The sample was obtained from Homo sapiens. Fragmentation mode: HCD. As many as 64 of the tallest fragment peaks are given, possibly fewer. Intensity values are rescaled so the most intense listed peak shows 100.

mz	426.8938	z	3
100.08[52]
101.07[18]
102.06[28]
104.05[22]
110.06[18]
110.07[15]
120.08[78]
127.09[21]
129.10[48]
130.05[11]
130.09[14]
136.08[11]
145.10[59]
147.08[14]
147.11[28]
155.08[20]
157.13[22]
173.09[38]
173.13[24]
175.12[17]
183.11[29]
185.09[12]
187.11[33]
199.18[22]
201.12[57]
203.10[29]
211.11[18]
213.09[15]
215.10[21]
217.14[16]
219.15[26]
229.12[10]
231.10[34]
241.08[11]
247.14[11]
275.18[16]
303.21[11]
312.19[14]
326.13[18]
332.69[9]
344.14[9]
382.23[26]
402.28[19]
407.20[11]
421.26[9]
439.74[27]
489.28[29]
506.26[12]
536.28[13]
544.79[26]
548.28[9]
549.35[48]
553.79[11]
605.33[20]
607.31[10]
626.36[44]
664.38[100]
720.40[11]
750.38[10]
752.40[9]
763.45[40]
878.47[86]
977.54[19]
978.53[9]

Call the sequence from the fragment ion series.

The 3+ precursor at m/z 426.8938 corresponds to a neutral mass of 1277.660 Da.

y ladder, read from the C-terminal end, beginning with water plus a proton (19.018):
y1 147.11: +128.09 = K
y2 303.21: +156.10 = R
y3 402.28: +99.07 = V
y4 549.35: +147.07 = F
y5 664.38: +115.03 = D
y6 763.45: +99.07 = V
y7 878.47: +115.02 = D
y8 977.54: +99.07 = V
From the last y ion up to MH+: 301.13 = a gap that this step does not resolve

The steps fix [301.13]VDVDFVRK, where a mass stands for residues that they leave open.

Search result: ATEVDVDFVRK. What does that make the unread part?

301.13 Da is ATE, whose residues add up to 301.127.
Total: 1277.662 Da calculated, 1277.660 Da from the precursor.

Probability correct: 99%
Assigned peaks: y5 = 664.38 | y7 = 878.47 | imm. F = 120.08 | a2 = 145.10 | internal EV-CO = 201.12 | y4 = 549.35 | y1-H2O = 129.10 | y6 = 763.45 | b2 = 173.09 | internal TE = 231.10 | internal VD-CO = 187.11 | internal TE-CO = 203.10 | y8^2+ = 489.28 | y1 = 147.11 | imm. E = 102.06 | y7^2+ = 439.74 | y6^2+ = 382.23 | y9-H2O^2+ = 544.79 | internal FV-CO = 219.15 | internal VD = 215.10 | b2-H2O = 155.08 | y3 = 402.28 | y8 = 977.54 | internal EV-H2O = 211.11 | internal EVD-H2O = 326.13 | y4^2+ = 275.18 | internal TE-H2O = 213.09 | y1-NH3 = 130.09 | internal FV = 247.14 | y9^2+ = 553.79 | y2 = 303.21 | internal EV = 229.12 | internal EVD = 344.14 | y5^2+ = 332.69